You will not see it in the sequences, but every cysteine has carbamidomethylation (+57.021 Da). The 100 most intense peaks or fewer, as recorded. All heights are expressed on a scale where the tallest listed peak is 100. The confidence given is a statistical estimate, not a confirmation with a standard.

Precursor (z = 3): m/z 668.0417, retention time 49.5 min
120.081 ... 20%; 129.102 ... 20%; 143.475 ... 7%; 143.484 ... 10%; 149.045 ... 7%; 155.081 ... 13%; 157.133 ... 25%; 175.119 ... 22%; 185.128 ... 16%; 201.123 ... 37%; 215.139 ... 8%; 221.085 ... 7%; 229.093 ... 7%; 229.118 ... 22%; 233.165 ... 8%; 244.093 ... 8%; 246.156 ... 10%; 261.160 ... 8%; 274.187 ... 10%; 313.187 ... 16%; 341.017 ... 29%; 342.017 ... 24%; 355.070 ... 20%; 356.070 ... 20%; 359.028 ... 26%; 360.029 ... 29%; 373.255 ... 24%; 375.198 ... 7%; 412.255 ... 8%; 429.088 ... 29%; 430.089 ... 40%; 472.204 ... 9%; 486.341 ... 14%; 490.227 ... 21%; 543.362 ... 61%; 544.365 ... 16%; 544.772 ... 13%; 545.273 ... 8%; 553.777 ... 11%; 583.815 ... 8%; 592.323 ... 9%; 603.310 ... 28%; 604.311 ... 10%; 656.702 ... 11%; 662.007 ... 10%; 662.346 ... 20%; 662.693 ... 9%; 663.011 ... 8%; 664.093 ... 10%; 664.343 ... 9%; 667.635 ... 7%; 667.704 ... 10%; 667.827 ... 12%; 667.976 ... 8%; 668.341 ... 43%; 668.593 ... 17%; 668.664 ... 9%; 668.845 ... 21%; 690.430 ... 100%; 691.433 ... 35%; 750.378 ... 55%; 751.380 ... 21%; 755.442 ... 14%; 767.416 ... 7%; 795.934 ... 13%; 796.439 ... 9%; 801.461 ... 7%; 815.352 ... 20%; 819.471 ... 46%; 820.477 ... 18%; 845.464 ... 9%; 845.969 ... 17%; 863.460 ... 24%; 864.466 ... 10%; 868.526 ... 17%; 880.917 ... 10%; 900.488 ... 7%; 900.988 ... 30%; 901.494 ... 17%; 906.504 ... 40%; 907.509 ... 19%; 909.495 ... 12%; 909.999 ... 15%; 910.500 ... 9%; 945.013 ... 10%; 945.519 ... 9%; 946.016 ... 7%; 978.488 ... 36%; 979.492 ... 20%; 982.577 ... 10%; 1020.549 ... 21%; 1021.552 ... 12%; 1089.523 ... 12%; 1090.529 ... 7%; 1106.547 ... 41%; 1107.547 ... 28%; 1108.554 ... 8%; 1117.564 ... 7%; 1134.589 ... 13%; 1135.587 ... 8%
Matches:
1. LAQVKTNINNSEFGIVVR	99%
Modifications: none; Chemical formula: C88H148N26O27; Explained intensity: 47%; Backbone bonds with an ion: 15 of 17; Protein match: Mitotic chromosome and X-chromosome-associated protein mix-1 (mix-1, Q09591); Organism: Caenorhabditis elegans
Peak assignments: 120.081 imm(F) | 157.133 a(2) | 175.119 y(1) | 185.128 b(2) | 229.093 NN internal | 274.187 y(2) | 313.187 b(3) | 373.255 y(3) | 412.255 b(4) | 486.341 y(4) | 543.362 y(5) | 544.365 y(5) 13C | 583.815 b(11)-NH3^2+ | 592.323 b(11)^2+ | 690.430 y(6) | 691.433 y(6) 13C | 750.378 b(14)-NH3^2+ | 755.442 b(7) | 795.934 y(14)^2+ | 796.439 y(14)^2+ 13C | 801.461 y(7)-H2O | 819.471 y(7) | 820.477 y(7) 13C | 845.464 y(15)^2+ | 845.969 y(15)^2+ 13C | 868.526 b(8) | 900.488 y(16)-H2O^2+ | 900.988 y(16)-NH3^2+ | 901.494 y(16)-NH3^2+ 13C | 906.504 y(8) | 907.509 y(8) 13C | 909.495 y(16)^2+ | 909.999 y(16)^2+ 13C | 910.500 y(16)^2+ 13C2 | 945.013 y(17)^2+ | 945.519 y(17)^2+ 13C | 946.016 y(17)^2+ 13C2 | 1020.549 y(9) | 1021.552 y(9) 13C | 1117.564 y(10)-NH3 | 1134.589 y(10) | 1135.587 y(10) 13C

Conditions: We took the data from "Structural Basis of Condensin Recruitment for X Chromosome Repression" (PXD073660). organism=Caenorhabditis elegans. Sample conditions: treatment: BS3 cross-linking; dose: 0.5 mM BS3; extract: in-gel trypsin digest of cross-linked bands. For digestion, trypsin was used. Spectra from Orbitrap Ascend.